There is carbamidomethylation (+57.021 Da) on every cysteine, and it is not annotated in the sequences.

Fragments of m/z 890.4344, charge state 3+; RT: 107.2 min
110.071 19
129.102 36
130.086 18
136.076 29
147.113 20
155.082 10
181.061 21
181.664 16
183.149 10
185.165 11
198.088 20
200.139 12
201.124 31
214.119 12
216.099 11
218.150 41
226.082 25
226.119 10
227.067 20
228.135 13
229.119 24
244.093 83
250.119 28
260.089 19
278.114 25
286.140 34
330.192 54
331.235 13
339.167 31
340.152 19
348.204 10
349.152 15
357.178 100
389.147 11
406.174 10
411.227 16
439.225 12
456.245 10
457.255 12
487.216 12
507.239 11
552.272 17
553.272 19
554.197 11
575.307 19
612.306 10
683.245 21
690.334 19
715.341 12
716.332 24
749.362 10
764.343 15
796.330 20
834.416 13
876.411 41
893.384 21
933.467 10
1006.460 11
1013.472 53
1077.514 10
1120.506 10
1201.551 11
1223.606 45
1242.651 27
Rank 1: QDLVNYAGVSGDLNPIHWDDEIAK, 0.99
Modified residues: none
Mass error: +1.7 ppm
Explained intensity: 75%
Bonds covered: 12 of 23
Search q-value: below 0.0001
Stretches of unproven order: Q1-D2, N5-A7, G8-N14, P15-I16, D20-E21
Peak labels:
147.113,y1+
218.150,y2+
331.235,y3+
575.307,y5+
690.334,y6+
876.411,y7+
1013.472,y8+
507.239,y8++
1223.606,y10+
612.306,y10++
933.467,y17++
244.093,b2+
357.178,b3+
456.245,b4+
129.102,y1-H2O+
130.086,y1-NH3+
200.139,y2-H2O+
201.124,y2-NH3+
226.082,b2-H2O+
227.067,b2-NH3+
339.167,b3-H2O+
340.152,b3-NH3+
439.225,b4-NH3+
552.272,b5-H2O+
553.272,b5-NH3+
715.341,b6-H2O+
716.332,b6-NH3+
1201.551,b12-H2O+
216.099,a2+
214.119,internal-VN
228.135,internal-LN
229.119,internal-DL
250.119,internal-NY-CO
260.089,internal-SGD
278.114,internal-NY
286.140,internal-GDL
348.204,internal-PIH
349.152,internal-NYA
406.174,internal-NYAG
554.197,internal-HWDD
764.343,internal-PIHWDD
110.071,imm. H
136.076,imm. Y

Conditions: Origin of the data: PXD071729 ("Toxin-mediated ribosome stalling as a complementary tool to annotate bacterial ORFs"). The sample was sourced from Mycobacterium tuberculosis H37Rv. Enzymatic digestion was performed using trypsin. Acquisition instrument: Orbitrap Eclipse.